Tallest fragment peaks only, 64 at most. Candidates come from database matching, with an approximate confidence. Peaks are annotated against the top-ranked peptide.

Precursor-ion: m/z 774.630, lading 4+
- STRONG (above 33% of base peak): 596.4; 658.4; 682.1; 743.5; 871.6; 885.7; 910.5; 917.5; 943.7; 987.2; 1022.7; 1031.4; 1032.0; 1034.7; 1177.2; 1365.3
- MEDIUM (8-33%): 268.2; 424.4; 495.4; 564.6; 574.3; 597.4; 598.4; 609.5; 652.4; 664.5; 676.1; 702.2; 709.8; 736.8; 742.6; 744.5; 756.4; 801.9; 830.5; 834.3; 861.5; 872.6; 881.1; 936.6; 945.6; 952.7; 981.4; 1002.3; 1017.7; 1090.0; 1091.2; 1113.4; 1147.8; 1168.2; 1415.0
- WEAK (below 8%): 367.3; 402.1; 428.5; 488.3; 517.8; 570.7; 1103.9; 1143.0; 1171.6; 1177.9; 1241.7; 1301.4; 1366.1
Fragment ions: {"268.2": "y2", "367.3": "y3", "424.4": "y4", "495.4": "y5", "596.4": "y6", "743.5": "y7", "871.6": "y8", "1034.7": "y9", "517.8": "y9++", "1090.0": "y20++", "1147.8": "y21++", "917.5": "b8", "830.5": "b15++", "881.1": "b16++", "945.6": "b17++", "1031.4": "b19++", "1113.4": "b20++", "1177.2": "b21++", "1301.4": "b23++", "1365.3": "b25++", "1415.0": "b26++", "1017.7": "y9-NH3", "936.6": "b17-H2O++", "987.2": "b18-H2O++", "1022.7": "b19-H2O++", "1168.2": "b21-H2O++", "1241.7": "b22-H2O++", "597.4": "y6 isotope", "744.5": "y7 isotope", "872.6": "y8 isotope"}
Likeliest peptide: GK[Label:13C(6)15N(2)]ENAFFDPNTEMGLTETAYQFTAGVLK[Label:13C(6)15N(2)]
Est. probability: 99%
Modifications: a heavy SILAC label on K2 and a heavy SILAC label on K28
Elemental formula: C126[13C]12H207N29[15N]4O45S
Calculated mass: 3094.4929 Da
Intensity explained: 54%
Bond coverage: 13 of 27
Neutral mass: 3094.491 Da

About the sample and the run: In terms of species, the sample is from Staphylococcus aureus subsp. aureus str. Newman. Sample details: strain: Newman; material: cells; medium: chemically defined medium without methionine; treatment: methionine addition after methionine deprivation; dose: 10 mM methionine. Peptides were produced with trypsin as the protease. Low-resolution MS/MS; allow 0.5 m/z on fragment masses.